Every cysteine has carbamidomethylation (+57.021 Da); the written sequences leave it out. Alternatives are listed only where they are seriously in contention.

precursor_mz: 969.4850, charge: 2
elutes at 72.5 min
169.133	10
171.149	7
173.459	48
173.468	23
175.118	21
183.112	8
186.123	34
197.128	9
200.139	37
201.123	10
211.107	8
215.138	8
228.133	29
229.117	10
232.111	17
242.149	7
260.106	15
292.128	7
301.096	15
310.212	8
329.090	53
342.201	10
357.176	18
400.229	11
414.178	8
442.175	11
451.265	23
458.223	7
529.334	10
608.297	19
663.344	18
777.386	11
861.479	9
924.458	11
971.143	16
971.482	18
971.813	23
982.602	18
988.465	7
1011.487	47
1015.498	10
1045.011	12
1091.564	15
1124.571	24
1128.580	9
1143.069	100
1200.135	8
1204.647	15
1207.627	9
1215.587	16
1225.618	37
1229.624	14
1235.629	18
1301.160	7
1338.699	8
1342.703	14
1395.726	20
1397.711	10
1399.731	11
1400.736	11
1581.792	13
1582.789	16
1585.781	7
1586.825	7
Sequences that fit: {"NLEGEGLTISFNPDYLR": "secure, 99%"}
Mods: none
Error: +1.2 ppm
Backbone bonds with an ion: 12 of 16
Order not fixed by the main ion series: N1-L2, G4-E5, P13-D14, Y15-L16
Peak annotations: y1 at 175.118, y3 at 451.265, y5 at 663.344, y6 at 777.386, y7 at 924.458, y8 at 1011.487, y9 at 1124.571, y10 at 1225.618, y11 at 1338.699, y12 at 1395.726, y14 at 1581.792, b2 at 228.133, b3 at 357.176, b2-NH3 at 211.107, a2 at 200.139, y14 M+1 at 1582.789

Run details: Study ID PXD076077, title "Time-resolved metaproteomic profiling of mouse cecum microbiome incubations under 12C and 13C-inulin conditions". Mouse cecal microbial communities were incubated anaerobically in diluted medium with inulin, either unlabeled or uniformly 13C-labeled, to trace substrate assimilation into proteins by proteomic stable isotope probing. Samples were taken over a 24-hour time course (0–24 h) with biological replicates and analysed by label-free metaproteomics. The digest was prepared with trypsin. The mass spectrometer used was Orbitrap Fusion, with HCD as the fragmentation method.